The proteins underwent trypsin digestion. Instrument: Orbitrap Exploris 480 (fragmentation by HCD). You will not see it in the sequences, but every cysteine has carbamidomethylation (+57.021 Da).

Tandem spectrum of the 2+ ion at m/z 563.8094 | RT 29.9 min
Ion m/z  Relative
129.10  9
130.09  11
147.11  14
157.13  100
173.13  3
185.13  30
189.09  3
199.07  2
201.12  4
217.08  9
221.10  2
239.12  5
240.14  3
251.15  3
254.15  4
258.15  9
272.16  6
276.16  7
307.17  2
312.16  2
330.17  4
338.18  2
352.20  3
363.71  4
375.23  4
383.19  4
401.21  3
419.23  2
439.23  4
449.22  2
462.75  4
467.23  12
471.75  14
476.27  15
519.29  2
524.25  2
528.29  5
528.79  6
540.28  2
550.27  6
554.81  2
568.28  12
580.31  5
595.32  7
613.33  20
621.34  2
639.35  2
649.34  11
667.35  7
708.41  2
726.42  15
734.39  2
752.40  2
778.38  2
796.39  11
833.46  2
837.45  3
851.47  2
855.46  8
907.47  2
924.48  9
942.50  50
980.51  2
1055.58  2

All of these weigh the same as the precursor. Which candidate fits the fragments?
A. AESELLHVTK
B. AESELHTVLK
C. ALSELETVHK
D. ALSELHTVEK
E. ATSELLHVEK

Selected: D, ALSELHTVEK.

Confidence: 0.99
Explained peaks: y1-H2O = 129.10, y1-NH3 = 130.09, y1 = 147.11, a2 = 157.13, internal LS-CO = 173.13, b2 = 185.13, internal SE-CO = 189.09, internal SE-H2O = 199.07, internal LS = 201.12, internal SE = 217.08, internal HT-H2O = 221.10, internal HT = 239.12, internal LH = 251.15, b3-H2O = 254.15, y2-H2O = 258.15, b3 = 272.16, y2 = 276.16, y5²⁺ = 307.17, internal LSE-H2O = 312.16, internal LSE = 330.17, internal HTV = 338.18, internal LHT = 352.20, y6²⁺ = 363.71, y3 = 375.23, b4-H2O = 383.19, b4 = 401.21, y7-H2O²⁺ = 419.23, y8-H2O²⁺ = 462.75, internal SELH = 467.23, y8²⁺ = 471.75, y4 = 476.27, y9-H2O²⁺ = 519.29, y9²⁺ = 528.29, y9²⁺+i = 528.79, prec-H2O²⁺ = 554.81, y5-H2O = 595.32, y5 = 613.33, y6-H2O = 708.41, y6 = 726.42, b7-H2O = 734.39, b7 = 752.40, b8-H2O = 833.46, y7-H2O = 837.45, b8 = 851.47, y7 = 855.46, y8-H2O = 924.48, y8 = 942.50, b9 = 980.51, y9 = 1055.58